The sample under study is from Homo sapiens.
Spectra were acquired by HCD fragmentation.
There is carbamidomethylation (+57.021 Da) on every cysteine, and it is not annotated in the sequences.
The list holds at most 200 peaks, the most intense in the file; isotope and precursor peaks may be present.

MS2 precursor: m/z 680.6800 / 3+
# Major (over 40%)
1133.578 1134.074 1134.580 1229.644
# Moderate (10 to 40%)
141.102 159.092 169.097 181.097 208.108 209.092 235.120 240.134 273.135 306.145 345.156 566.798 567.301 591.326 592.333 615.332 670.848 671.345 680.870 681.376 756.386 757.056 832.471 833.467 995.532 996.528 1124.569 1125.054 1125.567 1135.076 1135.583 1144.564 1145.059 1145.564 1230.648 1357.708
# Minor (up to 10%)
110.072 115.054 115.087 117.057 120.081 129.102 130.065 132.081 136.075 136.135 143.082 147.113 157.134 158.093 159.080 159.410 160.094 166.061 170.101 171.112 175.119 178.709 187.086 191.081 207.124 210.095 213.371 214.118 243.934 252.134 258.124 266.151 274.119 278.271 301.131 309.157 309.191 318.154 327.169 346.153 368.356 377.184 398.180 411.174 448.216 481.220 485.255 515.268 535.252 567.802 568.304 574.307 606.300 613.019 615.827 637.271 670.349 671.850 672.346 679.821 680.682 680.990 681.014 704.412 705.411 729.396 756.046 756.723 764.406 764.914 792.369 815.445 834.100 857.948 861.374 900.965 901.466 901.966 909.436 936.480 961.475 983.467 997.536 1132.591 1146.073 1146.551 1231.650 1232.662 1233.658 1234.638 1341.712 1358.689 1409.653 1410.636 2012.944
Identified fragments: 175.119 [y1 +R], 591.326 [y5], 704.412 [y6 +L], 832.471 [y7 +Q], 995.532 [y8 +Y], 1132.591 [y9 +H], 566.798 [y9 2+], 1229.644 [y10 +P], 615.332 [y10 2+], 1357.708 [y11 +Q], 764.406 [y13 2+ +AV], 900.965 [y15 2+ +SW], 936.480 [y16 2+ +A], 169.097 [b2 +PA], 240.134 [b3 +A], 327.169 [b4 +S], 158.093 [y1-NH3], 574.307 [y5-NH3], 815.445 [y7-NH3], 670.349 [y11-H2O 2+], 670.848 [y11-NH3 2+], 309.157 [b4-H2O], 141.102 [a2], 680.682 [parent 3+], 115.087 [AA-CO internal], 143.082 [AA internal], 171.112 [AV internal], 207.124 [PH-CO internal], 235.120 [PH internal], 258.124 [WA internal], 273.135 [HY-CO internal], 274.119 [SW internal], 301.131 [HY internal], 345.156 [ASW internal], 398.180 [PHY internal], 485.255 [WAVQ internal], 110.072 [imm H], 120.081 [imm F], 136.075 [imm Y], 159.092 [imm W], 160.094 [imm W isotope], 170.101 [b2 isotope], 592.333 [y5 isotope], 671.345 [y11-NH3 2+ isotope], 671.850 [y11-NH3 2+ 2nd isotope], 672.346 [y11-NH3 2+ 3rd isotope], 681.014 [parent 3+ isotope], 705.411 [y6 isotope], 764.914 [y13 2+ isotope], 833.467 [y7 isotope], 901.466 [y15 2+ isotope], 901.966 [y15 2+ 2nd isotope], 996.528 [y8 isotope], 997.536 [y8 2nd isotope], 1230.648 [y10 isotope], 1231.650 [y10 2nd isotope], 1232.662 [y10 3rd isotope]
ID: PAASWAVQPHYQLPTAFR
Reliability: 90%
Alternatives: -
Theoretical neutral mass: 2039.0377 Da | Explained intensity: 45% | Organism: Homo sapiens | Neutral mass: 2039.018 Da | Order not fixed by the main ion series: P1-A2, A6-V7, P14-F17